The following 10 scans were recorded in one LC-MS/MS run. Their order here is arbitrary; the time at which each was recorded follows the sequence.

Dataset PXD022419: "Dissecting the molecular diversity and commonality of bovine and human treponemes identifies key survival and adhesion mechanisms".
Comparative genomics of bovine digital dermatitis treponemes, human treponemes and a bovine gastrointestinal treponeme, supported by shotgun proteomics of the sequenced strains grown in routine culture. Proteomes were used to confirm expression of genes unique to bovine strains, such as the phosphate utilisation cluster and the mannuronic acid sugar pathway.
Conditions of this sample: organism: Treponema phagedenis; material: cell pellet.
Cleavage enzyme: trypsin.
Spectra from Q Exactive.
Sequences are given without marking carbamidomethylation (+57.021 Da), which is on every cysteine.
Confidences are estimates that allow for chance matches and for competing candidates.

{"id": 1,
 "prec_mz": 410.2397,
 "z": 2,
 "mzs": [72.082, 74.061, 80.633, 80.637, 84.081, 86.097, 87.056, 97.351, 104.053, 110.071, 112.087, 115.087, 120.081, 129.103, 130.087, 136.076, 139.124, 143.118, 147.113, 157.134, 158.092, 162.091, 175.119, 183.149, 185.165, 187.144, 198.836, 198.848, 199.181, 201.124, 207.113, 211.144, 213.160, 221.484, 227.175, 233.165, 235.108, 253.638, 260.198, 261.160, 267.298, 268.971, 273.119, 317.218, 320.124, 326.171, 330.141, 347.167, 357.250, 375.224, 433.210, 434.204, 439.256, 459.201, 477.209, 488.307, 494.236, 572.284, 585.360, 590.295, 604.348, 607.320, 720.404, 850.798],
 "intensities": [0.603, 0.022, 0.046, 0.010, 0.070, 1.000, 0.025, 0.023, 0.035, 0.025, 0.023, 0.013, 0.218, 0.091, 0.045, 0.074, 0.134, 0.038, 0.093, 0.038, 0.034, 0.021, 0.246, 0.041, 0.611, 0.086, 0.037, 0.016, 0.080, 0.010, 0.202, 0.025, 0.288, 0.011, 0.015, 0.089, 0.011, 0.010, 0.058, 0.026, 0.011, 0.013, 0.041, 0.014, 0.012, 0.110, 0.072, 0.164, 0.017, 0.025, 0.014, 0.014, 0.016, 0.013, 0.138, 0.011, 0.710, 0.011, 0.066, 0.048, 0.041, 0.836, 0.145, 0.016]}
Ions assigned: 175.119 (y1), 347.167 (y3), 494.236 (y4), 607.320 (y5), 720.404 (y6), 213.160 (b2), 158.092 (y1-NH3), 273.119 (y2-NH3), 330.141 (y3-NH3), 477.209 (y4-NH3), 590.295 (y5-NH3), 185.165 (a2), 199.181 (LI-CO internal), 227.175 (LI internal), 233.165 (IF-CO internal), 261.160 (IF internal), 320.124 (FGD internal), 433.210 (IFGD internal), 72.082 (immonium V), 86.097 (immonium L/I), 112.087 (immonium R-NH3), 120.081 (immonium F)
Plausible peptides:
- VLIFGDR, 0.98
tR = 47.5 min

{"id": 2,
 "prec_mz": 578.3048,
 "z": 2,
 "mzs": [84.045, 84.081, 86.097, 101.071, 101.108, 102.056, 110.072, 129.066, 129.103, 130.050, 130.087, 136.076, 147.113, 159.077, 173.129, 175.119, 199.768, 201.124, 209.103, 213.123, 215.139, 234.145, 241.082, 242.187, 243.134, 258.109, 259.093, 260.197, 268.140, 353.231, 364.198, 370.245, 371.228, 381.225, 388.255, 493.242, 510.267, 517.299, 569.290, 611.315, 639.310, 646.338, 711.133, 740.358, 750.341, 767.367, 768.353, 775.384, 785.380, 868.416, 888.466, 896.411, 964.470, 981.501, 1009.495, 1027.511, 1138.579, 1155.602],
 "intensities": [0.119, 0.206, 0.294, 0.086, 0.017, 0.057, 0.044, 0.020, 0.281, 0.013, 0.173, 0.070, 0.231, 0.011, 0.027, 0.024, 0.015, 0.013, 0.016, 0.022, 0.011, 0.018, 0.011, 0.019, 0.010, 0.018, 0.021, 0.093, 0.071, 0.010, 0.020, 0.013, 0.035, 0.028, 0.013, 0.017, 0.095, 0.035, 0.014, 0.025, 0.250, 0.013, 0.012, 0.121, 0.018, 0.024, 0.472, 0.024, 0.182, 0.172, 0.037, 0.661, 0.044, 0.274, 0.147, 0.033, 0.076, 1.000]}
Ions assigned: 147.113 (y1), 260.197 (y2), 388.255 (y3), 517.299 (y4), 646.338 (y5), 775.384 (y6), 888.466 (y7), 268.140 (b2), 381.225 (b3), 510.267 (b4), 639.310 (b5), 768.353 (b6), 896.411 (b7), 1009.495 (b8), 129.103 (y1-H2O), 130.087 (y1-NH3), 242.187 (y2-H2O), 370.245 (y3-H2O), 371.228 (y3-NH3), 364.198 (b3-NH3), 493.242 (b4-NH3), 750.341 (b6-H2O), 84.045 (a1), 353.231 (a3), 611.315 (a5), 740.358 (a6), 868.416 (a7), 981.501 (a8), 1155.602 (precursor), 215.139 (IE-CO internal), 241.082 (EE-H2O internal), 243.134 (IE internal), 258.109 (EQ internal), 259.093 (EE internal), 84.081 (immonium K-NH3), 86.097 (immonium L/I), 101.071 (immonium Q), 101.108 (immonium K), 102.056 (immonium E)
Plausible peptides:
- [Gln->pyro-Glu]-QRIEEEQLK, 0.99
tR = 32.6 min

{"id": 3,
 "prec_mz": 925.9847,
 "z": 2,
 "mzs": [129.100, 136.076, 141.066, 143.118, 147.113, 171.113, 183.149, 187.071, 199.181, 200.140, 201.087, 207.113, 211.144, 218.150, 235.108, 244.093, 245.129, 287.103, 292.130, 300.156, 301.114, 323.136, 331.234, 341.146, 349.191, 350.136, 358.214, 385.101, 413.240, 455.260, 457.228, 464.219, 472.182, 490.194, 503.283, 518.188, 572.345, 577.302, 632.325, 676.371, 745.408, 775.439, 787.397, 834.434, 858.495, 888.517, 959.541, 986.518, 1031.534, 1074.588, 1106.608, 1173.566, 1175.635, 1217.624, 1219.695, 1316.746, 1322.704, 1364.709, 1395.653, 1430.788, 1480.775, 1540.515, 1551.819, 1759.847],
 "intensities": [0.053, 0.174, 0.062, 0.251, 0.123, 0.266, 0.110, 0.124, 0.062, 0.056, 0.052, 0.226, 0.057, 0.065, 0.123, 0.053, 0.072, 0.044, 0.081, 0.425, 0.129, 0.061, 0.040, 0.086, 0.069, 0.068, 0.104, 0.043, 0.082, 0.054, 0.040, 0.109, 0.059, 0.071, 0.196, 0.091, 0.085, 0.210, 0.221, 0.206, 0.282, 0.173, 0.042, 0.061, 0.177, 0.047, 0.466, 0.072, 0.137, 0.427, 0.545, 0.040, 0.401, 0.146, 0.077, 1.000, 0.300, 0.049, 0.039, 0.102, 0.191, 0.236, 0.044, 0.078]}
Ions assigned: 147.113 (y1), 331.234 (y3), 503.283 (y5), 632.325 (y6), 745.408 (y7), 858.495 (y8), 959.541 (y9), 1106.608 (y10), 1219.695 (y11), 1316.746 (y12), 1430.788 (y13), 235.108 (b2), 292.130 (b3), 518.188 (b5-NH3), 207.113 (a2), 183.149 (PL-CO internal), 187.071 (GE internal), 211.144 (PL internal), 244.093 (EN internal), 300.156 (IEG internal), 301.114 (GEN internal), 323.136 (ENP-H2O internal), 341.146 (ENP internal), 350.136 (YGE internal), 358.214 (PLF internal), 413.240 (LIEG internal), 572.345 (PLFTL internal), 136.076 (immonium Y)
Plausible peptides:
- AYGENPLFTLIEGDALK, 0.98
tR = 80.3 min

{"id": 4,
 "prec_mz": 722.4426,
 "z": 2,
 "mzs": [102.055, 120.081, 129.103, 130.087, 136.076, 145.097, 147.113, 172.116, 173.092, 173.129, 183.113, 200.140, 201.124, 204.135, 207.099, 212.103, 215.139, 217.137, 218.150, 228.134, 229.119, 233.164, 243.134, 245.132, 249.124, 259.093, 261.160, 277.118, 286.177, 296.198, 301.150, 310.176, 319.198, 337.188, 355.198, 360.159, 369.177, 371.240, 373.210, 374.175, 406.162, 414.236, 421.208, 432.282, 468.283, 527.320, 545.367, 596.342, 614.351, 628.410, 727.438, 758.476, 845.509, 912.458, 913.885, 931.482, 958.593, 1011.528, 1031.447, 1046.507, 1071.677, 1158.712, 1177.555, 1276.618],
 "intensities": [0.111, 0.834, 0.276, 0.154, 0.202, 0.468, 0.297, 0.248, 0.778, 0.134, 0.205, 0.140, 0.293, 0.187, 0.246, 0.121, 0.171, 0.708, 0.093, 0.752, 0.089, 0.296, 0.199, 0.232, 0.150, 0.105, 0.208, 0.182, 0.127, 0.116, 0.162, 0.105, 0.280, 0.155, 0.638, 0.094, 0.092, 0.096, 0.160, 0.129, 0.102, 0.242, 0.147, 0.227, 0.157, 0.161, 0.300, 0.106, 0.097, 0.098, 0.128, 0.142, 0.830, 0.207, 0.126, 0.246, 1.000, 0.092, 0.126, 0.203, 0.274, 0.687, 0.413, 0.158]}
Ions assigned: 147.113 (y1), 218.150 (y2), 319.198 (y3), 432.282 (y4), 545.367 (y5), 758.476 (y7), 845.509 (y8), 958.593 (y9), 1071.677 (y10), 1158.712 (y11), 173.092 (b2), 286.177 (b3), 373.210 (b4), 129.103 (y1-H2O), 130.087 (y1-NH3), 200.140 (y2-H2O), 201.124 (y2-NH3), 355.198 (b4-H2O), 468.283 (b5-H2O), 145.097 (a2), 215.139 (LT internal), 301.150 (SNV internal), 414.236 (LSNV internal)
Plausible peptides:
- TAISILSNVLLTAK, 0.99
tR = 72.9 min

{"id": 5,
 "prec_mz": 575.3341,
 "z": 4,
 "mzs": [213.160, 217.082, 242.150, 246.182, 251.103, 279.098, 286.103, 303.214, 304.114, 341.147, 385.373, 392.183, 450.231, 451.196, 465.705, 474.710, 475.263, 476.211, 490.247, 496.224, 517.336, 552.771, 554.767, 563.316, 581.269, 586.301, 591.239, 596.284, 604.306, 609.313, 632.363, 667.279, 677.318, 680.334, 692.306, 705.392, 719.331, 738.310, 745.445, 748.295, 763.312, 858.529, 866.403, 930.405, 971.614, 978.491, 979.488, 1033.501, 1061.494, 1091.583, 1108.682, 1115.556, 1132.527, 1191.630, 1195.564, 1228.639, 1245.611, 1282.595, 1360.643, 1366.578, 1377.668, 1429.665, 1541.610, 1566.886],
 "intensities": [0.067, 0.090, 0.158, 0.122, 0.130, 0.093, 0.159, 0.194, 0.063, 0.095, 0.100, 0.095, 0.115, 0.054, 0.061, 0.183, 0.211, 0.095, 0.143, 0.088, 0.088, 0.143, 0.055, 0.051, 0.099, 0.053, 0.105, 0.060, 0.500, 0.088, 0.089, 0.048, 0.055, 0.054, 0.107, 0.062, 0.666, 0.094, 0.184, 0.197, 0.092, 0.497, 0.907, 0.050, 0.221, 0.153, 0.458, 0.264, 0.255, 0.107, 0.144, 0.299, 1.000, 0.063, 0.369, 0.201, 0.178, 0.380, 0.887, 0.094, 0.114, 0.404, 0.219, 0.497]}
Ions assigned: 246.182 (y2), 517.336 (y5), 632.363 (y6), 745.445 (y7), 858.529 (y8), 971.614 (y9), 1108.682 (y10), 1566.886 (y14), 213.160 (b2), 1091.583 (b9)
Plausible peptides:
- VLDYIKPDFVHILIDGTIVK, 0.99
tR = 75.2 min

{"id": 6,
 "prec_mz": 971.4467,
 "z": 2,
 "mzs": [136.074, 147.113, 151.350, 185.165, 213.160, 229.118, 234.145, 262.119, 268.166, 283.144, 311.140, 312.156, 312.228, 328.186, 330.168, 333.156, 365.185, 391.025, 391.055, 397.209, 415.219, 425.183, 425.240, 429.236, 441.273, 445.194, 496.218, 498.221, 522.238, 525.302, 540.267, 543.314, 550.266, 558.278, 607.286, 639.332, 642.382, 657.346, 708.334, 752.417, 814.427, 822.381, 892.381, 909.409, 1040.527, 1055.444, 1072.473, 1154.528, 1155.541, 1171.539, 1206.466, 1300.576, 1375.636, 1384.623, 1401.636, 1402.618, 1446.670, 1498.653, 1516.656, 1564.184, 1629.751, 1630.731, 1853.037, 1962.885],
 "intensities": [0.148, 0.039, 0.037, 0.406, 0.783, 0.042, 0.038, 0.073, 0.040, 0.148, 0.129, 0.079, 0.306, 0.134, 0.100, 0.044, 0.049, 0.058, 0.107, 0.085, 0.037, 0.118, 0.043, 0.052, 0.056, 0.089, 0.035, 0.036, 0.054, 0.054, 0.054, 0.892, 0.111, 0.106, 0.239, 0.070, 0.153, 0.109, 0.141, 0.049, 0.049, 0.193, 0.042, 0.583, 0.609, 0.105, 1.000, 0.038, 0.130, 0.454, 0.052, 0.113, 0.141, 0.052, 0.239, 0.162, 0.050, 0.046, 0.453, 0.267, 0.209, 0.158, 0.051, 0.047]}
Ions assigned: 147.113 (y1), 543.314 (y5), 642.382 (y6), 814.427 (y8), 1040.527 (y10), 1155.541 (y11), 1375.636 (y13), 1446.670 (y14), 311.140 (b2), 425.183 (b3), 496.218 (b4), 429.236 (y4-NH3), 525.302 (y5-H2O), 283.144 (a2), 268.166 (PGL internal), 312.156 (DVP internal), 333.156 (FNA internal), 397.209 (PGLE internal), 498.221 (PEGDV internal), 136.074 (immonium Y)
Plausible peptides:
- YFNAAGYDPEGDVPGLEK, 0.99
Likely also present: VLVLDTEVYSNTGGQMSK (2+), giving 213.160 (b2), 234.145 (y2), 312.228 (b3), 365.185 (y3), 550.266 (y5), 607.286 (y6), 708.334 (y7), 822.381 (y8), 909.409 (y9), 1072.473 (y10), 1171.539 (y11), 1300.576 (y12), 1401.636 (y13), 1516.656 (y14), 1629.751 (y15)
tR = 56.7 min

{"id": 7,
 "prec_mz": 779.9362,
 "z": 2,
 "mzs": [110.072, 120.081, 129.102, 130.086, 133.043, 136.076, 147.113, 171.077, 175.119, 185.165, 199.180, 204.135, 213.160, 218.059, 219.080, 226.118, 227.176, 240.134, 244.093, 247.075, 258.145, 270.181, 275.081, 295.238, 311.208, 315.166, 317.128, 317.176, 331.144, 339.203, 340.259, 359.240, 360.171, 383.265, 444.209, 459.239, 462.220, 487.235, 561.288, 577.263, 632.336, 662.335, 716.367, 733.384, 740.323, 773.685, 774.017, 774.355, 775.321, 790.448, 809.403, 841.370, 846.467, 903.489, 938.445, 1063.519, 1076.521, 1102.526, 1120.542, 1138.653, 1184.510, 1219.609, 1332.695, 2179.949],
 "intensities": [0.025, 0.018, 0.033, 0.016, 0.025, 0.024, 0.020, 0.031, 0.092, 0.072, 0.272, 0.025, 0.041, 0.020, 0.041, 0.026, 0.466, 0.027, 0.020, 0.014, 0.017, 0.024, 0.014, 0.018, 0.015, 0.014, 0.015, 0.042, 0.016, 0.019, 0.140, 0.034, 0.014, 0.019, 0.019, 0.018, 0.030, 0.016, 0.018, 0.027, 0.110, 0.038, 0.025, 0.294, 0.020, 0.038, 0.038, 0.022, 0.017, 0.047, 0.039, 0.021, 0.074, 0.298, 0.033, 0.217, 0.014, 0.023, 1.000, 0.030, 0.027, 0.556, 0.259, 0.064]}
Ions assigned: 175.119 (y1), 359.240 (y3), 632.336 (y6), 733.384 (y7), 846.467 (y8), 903.489 (y9), 1063.519 (y10), 1120.542 (y11), 1219.609 (y12), 1332.695 (y13), 227.176 (b2), 340.259 (b3), 1102.526 (y11-H2O), 199.180 (a2), 185.165 (IV-CO internal), 213.160 (IV internal), 218.059 (GC internal), 270.181 (IVG internal), 275.081 (GCG internal), 317.128 (VGC internal), 331.144 (CGI internal), 383.265 (IIVG internal), 133.043 (immonium C(cam))
Plausible peptides:
- IIIVGCGITGSELAR, 0.99
tR = 55.4 min

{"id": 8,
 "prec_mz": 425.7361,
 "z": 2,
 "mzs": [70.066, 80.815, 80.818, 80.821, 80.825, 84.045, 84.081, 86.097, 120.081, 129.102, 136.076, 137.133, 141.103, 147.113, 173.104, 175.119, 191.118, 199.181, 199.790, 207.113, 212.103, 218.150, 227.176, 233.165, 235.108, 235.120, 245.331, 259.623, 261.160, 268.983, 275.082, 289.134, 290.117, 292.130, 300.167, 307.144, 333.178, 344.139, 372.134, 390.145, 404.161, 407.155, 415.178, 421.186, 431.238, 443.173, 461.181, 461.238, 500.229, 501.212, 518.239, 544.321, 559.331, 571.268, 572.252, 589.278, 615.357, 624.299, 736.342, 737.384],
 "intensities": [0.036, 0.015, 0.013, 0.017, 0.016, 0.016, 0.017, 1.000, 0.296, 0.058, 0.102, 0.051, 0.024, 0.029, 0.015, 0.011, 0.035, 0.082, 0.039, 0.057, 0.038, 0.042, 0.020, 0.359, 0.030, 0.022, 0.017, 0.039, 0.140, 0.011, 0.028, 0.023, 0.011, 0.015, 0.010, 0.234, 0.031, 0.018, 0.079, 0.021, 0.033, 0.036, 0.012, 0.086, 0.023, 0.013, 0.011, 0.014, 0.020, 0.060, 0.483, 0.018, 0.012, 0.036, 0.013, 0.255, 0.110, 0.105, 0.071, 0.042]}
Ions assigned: 147.113 (y1), 218.150 (y2), 333.178 (y3), 461.238 (y4), 624.299 (y5), 737.384 (y6), 227.176 (b2), 129.102 (y1-H2O), 199.181 (a2), 407.155 (YQD internal), 84.045 (immonium Q-NH3), 84.081 (immonium K-NH3), 86.097 (immonium L/I), 136.076 (immonium Y)
Plausible peptides:
- ILYQDAK, 0.99
Likely also present: IFAPNCK (2+), giving 261.160 (b2), 307.144 (y2), 421.186 (y3), 518.239 (y4), 589.278 (y5), 736.342 (y6)
tR = 26.1 min

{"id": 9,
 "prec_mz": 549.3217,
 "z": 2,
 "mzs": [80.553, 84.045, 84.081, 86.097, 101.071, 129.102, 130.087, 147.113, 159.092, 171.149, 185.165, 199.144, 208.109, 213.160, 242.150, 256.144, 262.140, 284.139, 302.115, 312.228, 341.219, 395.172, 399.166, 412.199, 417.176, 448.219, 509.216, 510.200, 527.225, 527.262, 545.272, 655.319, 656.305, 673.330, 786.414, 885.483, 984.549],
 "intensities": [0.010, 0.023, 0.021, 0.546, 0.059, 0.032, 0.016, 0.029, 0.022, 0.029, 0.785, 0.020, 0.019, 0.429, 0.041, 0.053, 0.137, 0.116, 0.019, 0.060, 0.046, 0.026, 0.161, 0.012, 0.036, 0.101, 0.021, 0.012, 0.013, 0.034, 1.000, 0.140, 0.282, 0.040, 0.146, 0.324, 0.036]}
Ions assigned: 147.113 (y1), 262.140 (y2), 448.219 (y3), 545.272 (y4), 673.330 (y5), 786.414 (y6), 885.483 (y7), 984.549 (y8), 213.160 (b2), 312.228 (b3), 129.102 (y1-H2O), 130.087 (y1-NH3), 527.262 (y4-H2O), 655.319 (y5-H2O), 656.305 (y5-NH3), 185.165 (a2), 171.149 (VV-CO internal), 199.144 (VV internal), 242.150 (IQ internal), 256.144 (PW-CO internal), 284.139 (PW internal), 302.115 (WD internal), 341.219 (VIQ internal), 399.166 (PWD internal), 412.199 (QPW internal), 527.225 (QPWD internal), 84.045 (immonium Q-NH3), 84.081 (immonium K-NH3), 86.097 (immonium L/I), 101.071 (immonium Q), 159.092 (immonium W)
Plausible peptides:
- LVVIQPWDK, 0.99
tR = 52.4 min

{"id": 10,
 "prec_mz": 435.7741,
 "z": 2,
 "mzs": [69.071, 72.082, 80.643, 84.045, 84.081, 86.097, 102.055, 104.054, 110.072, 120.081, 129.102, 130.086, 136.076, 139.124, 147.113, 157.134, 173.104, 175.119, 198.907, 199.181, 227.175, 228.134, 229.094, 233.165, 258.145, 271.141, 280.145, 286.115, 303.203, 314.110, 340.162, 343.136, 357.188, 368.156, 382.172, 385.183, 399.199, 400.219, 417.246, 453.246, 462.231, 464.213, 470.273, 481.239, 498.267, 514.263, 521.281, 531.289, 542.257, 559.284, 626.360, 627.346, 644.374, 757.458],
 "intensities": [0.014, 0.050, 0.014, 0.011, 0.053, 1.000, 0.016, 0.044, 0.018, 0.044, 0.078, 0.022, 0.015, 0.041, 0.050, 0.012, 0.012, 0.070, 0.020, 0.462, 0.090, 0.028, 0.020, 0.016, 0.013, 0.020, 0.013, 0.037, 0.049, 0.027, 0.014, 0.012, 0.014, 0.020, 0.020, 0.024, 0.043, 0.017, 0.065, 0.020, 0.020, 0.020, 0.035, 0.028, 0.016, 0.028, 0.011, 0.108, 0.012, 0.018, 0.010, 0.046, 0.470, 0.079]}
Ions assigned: 147.113 (y1), 303.203 (y3), 417.246 (y4), 531.289 (y5), 644.374 (y6), 757.458 (y7), 227.175 (b2), 129.102 (y1-H2O), 130.086 (y1-NH3), 400.219 (y4-NH3), 514.263 (y5-NH3), 627.346 (y6-NH3), 199.181 (a2), 228.134 (LN internal), 229.094 (NN internal), 271.141 (NGV internal), 286.115 (NNG internal), 385.183 (NNGV internal), 399.199 (LNNG internal), 72.082 (immonium V), 84.081 (immonium K-NH3), 86.097 (immonium L/I)
Plausible peptides:
- LILNNGVK, 0.99
tR = 31.7 min